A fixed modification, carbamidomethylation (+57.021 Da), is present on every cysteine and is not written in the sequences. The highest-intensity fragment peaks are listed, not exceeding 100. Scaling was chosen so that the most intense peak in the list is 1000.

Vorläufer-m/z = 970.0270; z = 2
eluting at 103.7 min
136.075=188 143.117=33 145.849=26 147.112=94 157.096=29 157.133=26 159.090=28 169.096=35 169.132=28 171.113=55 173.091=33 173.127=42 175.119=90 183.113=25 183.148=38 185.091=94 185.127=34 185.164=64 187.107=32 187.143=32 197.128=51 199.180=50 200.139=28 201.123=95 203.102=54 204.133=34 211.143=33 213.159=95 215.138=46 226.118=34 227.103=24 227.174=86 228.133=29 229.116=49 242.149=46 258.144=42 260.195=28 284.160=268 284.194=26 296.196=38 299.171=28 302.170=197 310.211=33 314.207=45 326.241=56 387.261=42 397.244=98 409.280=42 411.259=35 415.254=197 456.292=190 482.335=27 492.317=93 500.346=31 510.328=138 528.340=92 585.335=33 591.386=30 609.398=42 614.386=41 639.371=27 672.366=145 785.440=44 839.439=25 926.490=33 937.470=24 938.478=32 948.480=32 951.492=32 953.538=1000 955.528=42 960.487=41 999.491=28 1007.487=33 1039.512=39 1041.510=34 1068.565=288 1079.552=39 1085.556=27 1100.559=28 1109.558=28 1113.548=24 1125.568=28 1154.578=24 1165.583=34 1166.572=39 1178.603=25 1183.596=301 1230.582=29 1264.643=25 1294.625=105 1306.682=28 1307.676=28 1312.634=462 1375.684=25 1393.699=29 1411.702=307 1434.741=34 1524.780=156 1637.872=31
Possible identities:
  TTVLLVEDDPAISEPLAR (confidence 0.99)
Chemical formula: C85H143N21O30
Calculated mass: 1938.0310 Da
Bonds covered: 12 of 17
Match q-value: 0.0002
Observed mass: 1938.039 Da
Residues whose order the peaks leave open: P10-I12, P15-A17
Fragment annotation: 157.133 = int AI-CO, 169.096 = int PA, 173.127 = int TV-CO, 175.119 = y1+, 183.113 = int TV-H2O, 183.148 = int PL-CO, 185.091 = b2-H2O+, 185.127 = int AI, 185.164 = int VL-CO, 199.180 = int LL-CO, 201.123 = int TV, 203.102 = b2+, 211.143 = int PL, 213.159 = int VL, 227.103 = int EP, 227.174 = int LL, 229.116 = int VE, 284.160 = b3-H2O+, 296.196 = int TVL-H2O, 302.170 = b3+, 314.207 = int TVL, 326.241 = int VLL, 387.261 = a4+, 397.244 = b4-H2O+, 415.254 = b4+, 456.292 = y4+, 500.346 = a5+, 510.328 = b5-H2O+, 528.340 = b5+, 585.335 = y5+, 609.398 = b6-H2O+, 672.366 = y6+, 953.538 = y9+, 1068.565 = y10+, 1165.583 = y11-H2O+, 1166.572 = y11-NH3+, 1183.596 = y11+, 1294.625 = y12-H2O+, 1312.634 = y12+, 1393.699 = y13-H2O+, 1411.702 = y13+, 1524.780 = y14+, 1637.872 = y15+

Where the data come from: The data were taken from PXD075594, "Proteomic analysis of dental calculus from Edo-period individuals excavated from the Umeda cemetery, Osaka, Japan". Proteins were subjected to digestion with trypsin. Instrument and fragmentation method: Q Exactive Plus, HCD.